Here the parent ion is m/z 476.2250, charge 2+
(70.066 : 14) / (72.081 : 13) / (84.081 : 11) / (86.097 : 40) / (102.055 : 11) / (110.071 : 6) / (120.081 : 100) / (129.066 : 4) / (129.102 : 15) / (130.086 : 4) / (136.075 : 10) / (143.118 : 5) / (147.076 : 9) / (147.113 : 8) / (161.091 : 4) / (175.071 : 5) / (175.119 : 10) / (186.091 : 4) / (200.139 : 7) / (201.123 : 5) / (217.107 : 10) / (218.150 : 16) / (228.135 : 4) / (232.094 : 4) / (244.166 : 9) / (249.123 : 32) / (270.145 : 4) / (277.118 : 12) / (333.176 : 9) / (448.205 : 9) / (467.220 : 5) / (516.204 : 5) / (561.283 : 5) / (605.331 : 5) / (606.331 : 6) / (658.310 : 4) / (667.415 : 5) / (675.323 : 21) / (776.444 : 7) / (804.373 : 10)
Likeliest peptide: FENDGELK 99%
Modified residues: none
Precursor mass error: +1.0 ppm
Explained intensity: 59%
Backbone bonds with an ion: 4 of 7
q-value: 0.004
Species: Mus musculus
Observed mass: 950.435 Da
Order not shown by the fragments: D4-L7
Fragment assignments: 147.11 y(1), 561.28 y(5), 675.32 y(6), 804.37 y(7), 277.12 b(2), 129.10 y(1)-H2O, 130.09 y(1)-NH3, 658.31 y(6)-NH3, 249.12 a(2), 467.22 precursor-H2O++, 84.08 imm. K-NH3, 86.10 imm. L/I, 102.06 imm. E, 120.08 imm. F

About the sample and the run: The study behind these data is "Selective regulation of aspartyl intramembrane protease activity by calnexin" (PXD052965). The analysed material came from Mus musculus. Recorded for this sample: material: testis; treatment: immunoprecipitation with anti-SPPL2c beads; extract: 0.5% DDM lysate, on-bead tryptic digest. Enzymatic digestion was performed using trypsin. The spectra were recorded on Q Exactive HF.